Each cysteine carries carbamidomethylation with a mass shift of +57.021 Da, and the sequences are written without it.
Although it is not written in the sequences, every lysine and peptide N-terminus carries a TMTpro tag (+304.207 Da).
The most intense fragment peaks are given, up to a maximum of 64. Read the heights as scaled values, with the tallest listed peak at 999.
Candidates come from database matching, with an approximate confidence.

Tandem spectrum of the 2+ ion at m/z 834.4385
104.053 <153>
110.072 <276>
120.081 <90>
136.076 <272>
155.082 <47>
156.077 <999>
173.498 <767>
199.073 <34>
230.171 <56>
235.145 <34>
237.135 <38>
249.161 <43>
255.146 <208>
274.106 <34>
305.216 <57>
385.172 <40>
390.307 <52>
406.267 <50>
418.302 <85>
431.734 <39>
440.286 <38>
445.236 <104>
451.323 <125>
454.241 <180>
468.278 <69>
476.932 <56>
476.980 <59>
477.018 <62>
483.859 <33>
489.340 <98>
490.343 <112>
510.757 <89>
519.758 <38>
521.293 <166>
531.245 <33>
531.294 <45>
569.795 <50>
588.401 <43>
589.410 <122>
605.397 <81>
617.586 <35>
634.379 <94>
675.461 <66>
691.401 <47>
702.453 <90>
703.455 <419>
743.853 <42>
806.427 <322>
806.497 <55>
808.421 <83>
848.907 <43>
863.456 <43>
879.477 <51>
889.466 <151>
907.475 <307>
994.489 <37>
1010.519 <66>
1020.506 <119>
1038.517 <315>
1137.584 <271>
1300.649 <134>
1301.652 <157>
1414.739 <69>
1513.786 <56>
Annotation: 156.08: y1, 255.15: y2, 531.29: y4, 431.73: y7++, 406.27: b1, 521.29: b2, 634.38: b3, 691.40: b4, 806.43: b5, 907.48: b6, 1038.52: b7, 1137.58: b8, 1300.65: b9, 237.14: y2-H2O, 889.47: b6-H2O, 1020.51: b7-H2O, 879.48: a6, 1010.52: a7, 274.11: GDT internal, 104.05: immonium M, 110.07: immonium H, 136.08: immonium Y, 305.22: whole tag, 1301.65: b9 isotope
Proposed peptide: TDIGDTMVYLVH (prob. 0.99)
PTMs: only the fixed ones
Elemental formula: C68[13C]7H119N15[15N]2O23S
Monoisotopic mass: 1666.8561 Da
Precursor mass error: +3.8 ppm
Share of listed intensity explained: 54%
Cleavages seen: 11 of 11
Source protein: Leucine--tRNA ligase, cytoplasmic (Lars1, Q8BMJ2)
Species: Mus musculus
Neutral mass: 1666.862 Da

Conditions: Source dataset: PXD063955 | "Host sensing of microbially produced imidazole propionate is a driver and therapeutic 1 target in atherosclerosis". Source species: Mus musculus. The proteins were cleaved with trypsin. Measured on Orbitrap Fusion (HCD).